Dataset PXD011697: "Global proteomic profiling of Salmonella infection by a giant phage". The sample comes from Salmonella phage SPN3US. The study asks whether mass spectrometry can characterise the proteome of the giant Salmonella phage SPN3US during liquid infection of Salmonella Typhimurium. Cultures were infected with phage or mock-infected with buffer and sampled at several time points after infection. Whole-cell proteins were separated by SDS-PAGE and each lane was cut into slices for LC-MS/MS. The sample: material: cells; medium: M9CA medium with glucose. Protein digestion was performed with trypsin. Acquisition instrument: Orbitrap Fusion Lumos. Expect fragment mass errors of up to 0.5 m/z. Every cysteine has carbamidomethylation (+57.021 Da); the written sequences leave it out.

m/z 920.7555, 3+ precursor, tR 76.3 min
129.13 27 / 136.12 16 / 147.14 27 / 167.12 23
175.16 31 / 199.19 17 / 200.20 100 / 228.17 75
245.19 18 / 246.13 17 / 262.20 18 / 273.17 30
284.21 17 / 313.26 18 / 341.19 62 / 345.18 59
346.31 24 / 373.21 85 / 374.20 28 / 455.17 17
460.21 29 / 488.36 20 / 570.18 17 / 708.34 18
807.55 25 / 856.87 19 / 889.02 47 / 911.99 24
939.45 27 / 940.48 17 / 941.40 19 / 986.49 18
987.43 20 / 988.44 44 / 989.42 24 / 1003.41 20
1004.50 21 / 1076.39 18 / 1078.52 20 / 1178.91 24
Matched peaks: y1 at 147.14; y3 at 373.21; y4 at 488.36; y6 at 708.34; y8 at 986.49; y20+++ at 807.55; b2 at 228.17; b3 at 341.19; y1-H2O at 129.13; a2 at 200.20; a3 at 313.26; Y immonium at 136.12; y3 isotope at 374.20
Sequence: NLIPPTM[+15.9949]WGYNDDIKDYGYDPEK
Posterior probability: 0.90
Modified residues: oxidation on M7
Calculated monoisotopic mass: 2759.2425 Da
Precursor error: +0.8 ppm
Share of listed intensity explained: 44%
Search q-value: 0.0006
Residues the ladder does not order: N1-L2, P4-K15, D16-Y17, G18-Y19, P21-E22